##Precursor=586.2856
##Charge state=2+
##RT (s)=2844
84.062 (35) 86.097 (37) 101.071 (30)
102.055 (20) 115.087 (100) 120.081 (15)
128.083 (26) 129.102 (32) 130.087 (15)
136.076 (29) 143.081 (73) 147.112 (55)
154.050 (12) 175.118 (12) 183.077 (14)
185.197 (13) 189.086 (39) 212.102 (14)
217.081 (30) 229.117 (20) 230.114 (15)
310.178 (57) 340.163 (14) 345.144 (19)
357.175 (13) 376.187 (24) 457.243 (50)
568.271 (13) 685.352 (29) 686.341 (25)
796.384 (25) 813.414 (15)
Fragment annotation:
| m/z | ion |
|---|---|
| 147.11 | y1 |
| 310.18 | y2 |
| 457.24 | y3 |
| 685.35 | y5 |
| 813.41 | y6 |
| 143.08 | b2 |
| 230.11 | b3 |
| 129.10 | y1-H2O |
| 130.09 | y1-NH3 |
| 796.38 | y6-NH3 |
| 212.10 | b3-H2O |
| 568.27 | b6-H2O |
| 115.09 | a2 |
| 189.09 | int(SE-CO) |
| 217.08 | int(SE) |
| 229.12 | int(VE) |
| 357.18 | int(EQV) |
| 376.19 | int(VEF) |
| 101.07 | imm(Q) |
| 102.06 | imm(E) |
| 120.08 | imm(F) |
| 136.08 | imm(Y) |
First choice: AASEQVEFYK
Assignment confidence: 99%
Modifications: none | Error: +0.8 ppm | Backbone bonds with an ion: 7 of 9 | Species: Streptococcus pneumoniae | Stretches of unproven order: V6-E7

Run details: The study's record names Streptococcus pneumoniae TIGR4 and Streptococcus pneumoniae D39. Sample conditions: strain: TIGR4; genotype: wild type; material: cell lysate; extract: size-exclusion fractions 4-5, >10 kDa, SDS-PAGE band. Digestion was done with trypsin. Recorded on Q Exactive HF.